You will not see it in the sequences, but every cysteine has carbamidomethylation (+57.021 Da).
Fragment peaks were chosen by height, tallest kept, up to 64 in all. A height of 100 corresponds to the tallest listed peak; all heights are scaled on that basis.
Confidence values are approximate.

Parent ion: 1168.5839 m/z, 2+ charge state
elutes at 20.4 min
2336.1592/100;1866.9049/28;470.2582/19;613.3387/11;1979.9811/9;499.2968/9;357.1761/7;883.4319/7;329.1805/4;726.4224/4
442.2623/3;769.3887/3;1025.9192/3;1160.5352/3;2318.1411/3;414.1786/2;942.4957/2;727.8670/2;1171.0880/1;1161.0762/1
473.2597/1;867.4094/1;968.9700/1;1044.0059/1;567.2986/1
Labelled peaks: 2336.1592 is precursor, 1866.9049 is y(17), 470.2582 is b(5), 613.3387 is y(5), 1979.9811 is y(18), 499.2968 is y(4), 357.1761 is b(4), 883.4319 is b(9), 329.1805 is a(4), 726.4224 is y(6), 442.2623 is a(5), 769.3887 is b(8), 414.1786 is int PMAN, 942.4957 is y(8)
Peptide call: N(deam)GAIIPMANPSNNVSEINPNLR (0.85); anything else (0.15)
Mods: deamidation on N1 | Formula: C98H162N30O34S | Theoretical neutral mass: 2335.1590 Da | Intensity explained: 91% | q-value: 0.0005 | From protein: Glycoside hydrolase family 31 (Amuc_1008, B2UQU9) | Species: Akkermansia muciniphila | Precursor neutral mass: 2335.153 Da

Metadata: This one is from Akkermansia muciniphila ATCC BAA-835. Recorded for this sample: strain: ATCC BAA-835; treatment: monoculture; medium: BHI base medium; material: cell pellet; time: 24 h. Digest: trypsin. Instrument: timsTOF Pro.